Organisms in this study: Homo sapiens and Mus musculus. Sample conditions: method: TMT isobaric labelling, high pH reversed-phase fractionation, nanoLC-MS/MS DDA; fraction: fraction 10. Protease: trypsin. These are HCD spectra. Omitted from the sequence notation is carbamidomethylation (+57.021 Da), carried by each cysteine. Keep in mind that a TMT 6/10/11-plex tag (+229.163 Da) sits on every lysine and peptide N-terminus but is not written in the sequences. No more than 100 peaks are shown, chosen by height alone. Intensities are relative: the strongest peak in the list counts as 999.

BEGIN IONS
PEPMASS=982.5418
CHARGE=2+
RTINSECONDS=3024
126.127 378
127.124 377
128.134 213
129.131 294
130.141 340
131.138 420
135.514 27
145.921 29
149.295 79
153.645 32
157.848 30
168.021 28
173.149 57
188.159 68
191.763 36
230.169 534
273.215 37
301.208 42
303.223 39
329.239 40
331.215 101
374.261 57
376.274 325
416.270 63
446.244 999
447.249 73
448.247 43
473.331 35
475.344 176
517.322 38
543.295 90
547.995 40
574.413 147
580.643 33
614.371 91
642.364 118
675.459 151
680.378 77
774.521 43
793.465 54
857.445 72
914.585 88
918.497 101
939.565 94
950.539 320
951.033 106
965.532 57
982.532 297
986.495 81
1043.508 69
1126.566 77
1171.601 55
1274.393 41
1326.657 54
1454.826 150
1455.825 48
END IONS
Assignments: y1 376.274 | y2 475.344 | y3 574.413 | y4 675.459 | y5 774.521 | b1 331.215 | b2 446.244 | b3 543.295 | b4 642.364 | b6 857.445 | b7 986.495 | b8 1043.508 | y7-CH4SO 914.585 | a1 303.223 | a4 614.371 | precursor-CH4SO²⁺ 950.539 | precursor²⁺ 982.532 | intact tag 230.169 | reporter 126.127 | reporter 127.124 | reporter 128.134 | reporter 129.131 | reporter 130.141 | reporter 131.138 | b2 iso1 447.249 | precursor-CH4SO²⁺ iso1 951.033
Likeliest peptide: TDPVTNEGM[+15.9949]VTVVK (high, 99%)
Elemental formula: C79[13C]8H148N18[15N]2O28S; Error: -0.6 ppm; Bond coverage: 12 of 13; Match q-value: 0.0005; Measured neutral mass: 1963.069 Da